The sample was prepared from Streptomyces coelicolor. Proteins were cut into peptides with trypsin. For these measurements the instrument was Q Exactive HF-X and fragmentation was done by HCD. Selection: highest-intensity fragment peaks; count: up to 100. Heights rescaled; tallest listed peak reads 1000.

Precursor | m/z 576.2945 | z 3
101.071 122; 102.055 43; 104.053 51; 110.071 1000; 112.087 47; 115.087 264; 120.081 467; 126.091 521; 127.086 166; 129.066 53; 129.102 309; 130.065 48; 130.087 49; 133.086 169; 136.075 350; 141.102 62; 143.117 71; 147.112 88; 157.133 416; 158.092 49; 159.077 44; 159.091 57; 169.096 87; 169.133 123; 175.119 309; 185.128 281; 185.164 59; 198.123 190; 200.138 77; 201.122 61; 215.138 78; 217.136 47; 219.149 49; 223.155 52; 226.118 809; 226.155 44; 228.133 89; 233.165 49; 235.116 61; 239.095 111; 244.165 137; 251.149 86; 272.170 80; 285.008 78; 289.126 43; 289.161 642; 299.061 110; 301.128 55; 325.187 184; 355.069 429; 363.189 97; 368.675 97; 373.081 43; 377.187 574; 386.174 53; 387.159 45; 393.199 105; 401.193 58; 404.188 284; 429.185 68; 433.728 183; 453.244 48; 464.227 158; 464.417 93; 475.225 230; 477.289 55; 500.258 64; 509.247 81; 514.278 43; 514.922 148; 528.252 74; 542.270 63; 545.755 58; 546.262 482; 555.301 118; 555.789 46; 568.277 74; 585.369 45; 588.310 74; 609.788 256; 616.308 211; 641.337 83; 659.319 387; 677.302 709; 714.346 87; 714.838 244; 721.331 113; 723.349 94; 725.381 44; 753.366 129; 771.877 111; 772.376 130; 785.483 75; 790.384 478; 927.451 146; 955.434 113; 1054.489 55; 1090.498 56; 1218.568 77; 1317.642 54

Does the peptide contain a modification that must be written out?
Yes. What should be reported: deamidation on N14.

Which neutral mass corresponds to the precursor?
From (m/z − 1.00728) × 3 we get 1725.862 Da.

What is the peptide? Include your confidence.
{"LAPQVGAYHLMAAN[+0.9840]GGR": "99%"}

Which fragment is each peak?
- 175.119: y1
- 289.161: y3
- 404.188: y4
- 475.225: y5
- 546.262: y6
- 677.302: y7
- 790.384: y8
- 927.451: y9
- 464.227: y9^2
- 1090.498: y10
- 545.755: y10^2
- 1218.568: y12
- 609.788: y12^2
- 1317.642: y13
- 659.319: y13^2
- 723.349: y14^2
- 771.877: y15^2
- 514.922: y15^3
- 185.128: b2
- 158.092: y1-NH3
- 387.159: y4-NH3
- 714.838: y14-NH3^2
- 157.133: a2
- 129.066: int. GA
- 141.102: int. AP-CO
- 169.096: int. AP
- 198.123: int. PQ-CO
- 200.138: int. QV-CO
- 223.155: int. HL-CO
- 226.118: int. PQ
- 228.133: int. QV
- 251.149: int. HL
- 301.128: int. YH
- 325.187: int. PQV
- 429.185: int. GAYH
- 453.244: int. PQVGA
- 616.308: int. PQVGAY
- 101.071: immonium Q
- 104.053: immonium M
- 110.071: immonium H
- 112.087: immonium R-NH3
- 136.075: immonium Y
- 772.376: y15^2 isotope